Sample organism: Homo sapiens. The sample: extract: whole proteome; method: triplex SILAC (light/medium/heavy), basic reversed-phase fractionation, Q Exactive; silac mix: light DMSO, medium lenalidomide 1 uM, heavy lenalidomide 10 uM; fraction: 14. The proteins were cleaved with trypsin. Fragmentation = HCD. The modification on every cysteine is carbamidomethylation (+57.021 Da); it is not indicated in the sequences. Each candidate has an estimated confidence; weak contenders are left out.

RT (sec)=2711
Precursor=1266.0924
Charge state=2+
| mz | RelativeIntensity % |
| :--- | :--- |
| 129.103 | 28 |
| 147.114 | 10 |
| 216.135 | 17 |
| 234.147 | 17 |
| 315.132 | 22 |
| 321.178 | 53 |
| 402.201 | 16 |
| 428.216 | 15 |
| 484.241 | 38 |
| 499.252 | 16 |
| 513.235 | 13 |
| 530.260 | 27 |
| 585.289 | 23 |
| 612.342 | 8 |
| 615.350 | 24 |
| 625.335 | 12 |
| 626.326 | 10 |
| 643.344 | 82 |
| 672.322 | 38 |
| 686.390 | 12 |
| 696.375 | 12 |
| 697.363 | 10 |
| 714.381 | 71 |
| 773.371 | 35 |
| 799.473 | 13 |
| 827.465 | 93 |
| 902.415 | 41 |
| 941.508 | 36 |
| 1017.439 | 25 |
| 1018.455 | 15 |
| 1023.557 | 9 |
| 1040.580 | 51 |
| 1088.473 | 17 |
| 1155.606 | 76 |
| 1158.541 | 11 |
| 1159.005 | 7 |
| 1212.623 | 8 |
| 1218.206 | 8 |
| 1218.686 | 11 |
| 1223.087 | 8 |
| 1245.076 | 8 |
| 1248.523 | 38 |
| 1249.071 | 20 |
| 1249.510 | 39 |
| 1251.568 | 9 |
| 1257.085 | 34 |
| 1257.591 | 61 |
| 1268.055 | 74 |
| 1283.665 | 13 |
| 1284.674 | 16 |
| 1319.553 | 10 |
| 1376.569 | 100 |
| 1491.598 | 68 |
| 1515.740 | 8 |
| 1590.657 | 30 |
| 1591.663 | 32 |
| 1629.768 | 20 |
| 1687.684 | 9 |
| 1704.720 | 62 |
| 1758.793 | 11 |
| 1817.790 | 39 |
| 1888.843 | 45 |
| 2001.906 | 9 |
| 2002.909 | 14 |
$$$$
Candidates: {"SKGEQIALNVDGACADETSTYSSK": 0.99}
Modified residues: only the fixed ones
Elemental formula: C103H167N29O43S
Calculated monoisotopic mass: 2530.1493 Da
Precursor error: +8.3 ppm
Cleavages seen: 21 of 23
Protein match: DNA-directed RNA polymerase III subunit RPC5 (POLR3E, Q9NVU0)
Location: 72-95
Observed mass: 2530.170 Da
Residues whose order the peaks leave open: S1-K2, G3-E4
Peak labels: 1376.569 (y13), 827.465 (b8), 643.344 (b6), 1155.606 (b11), 714.381 (b7), 1491.598 (y14), 1704.720 (y16), 1257.591 (parent-NH3++), 321.178 (y3), 1040.580 (b10), 1888.843 (y18), 902.415 (y8), 1817.790 (y17), 672.322 (y6), 484.241 (y4), 1248.523 (y11), 941.508 (b9), 773.371 (y7), 1257.085 (parent-H2O++), 1591.663 (y15 isotope), 1590.657 (y15), 129.103 (y1-H2O), 530.260 (b5), 1017.439 (y9), 615.350 (a6), 585.289 (y5), 315.132 (internal-GEQ), 1629.768 (b16), 234.147 (y2), 1088.473 (y10), 216.135 (b2), 1284.674 (b13 isotope), 402.201 (b4), 428.216 (internal-GEQI), 2002.909 (y19 isotope), 513.235 (b5-NH3), 1283.665 (b13), 799.473 (a8), 625.335 (b6-H2O), 696.375 (b7-H2O), 686.390 (a7), 1758.793 (b17), 1158.541 (y22++), 626.326 (b6-NH3), 697.363 (b7-NH3), 1319.553 (y12), 147.114 (y1), 2001.906 (y19), 1023.557 (b10-NH3), 1687.684 (y16-NH3), 1212.623 (b12)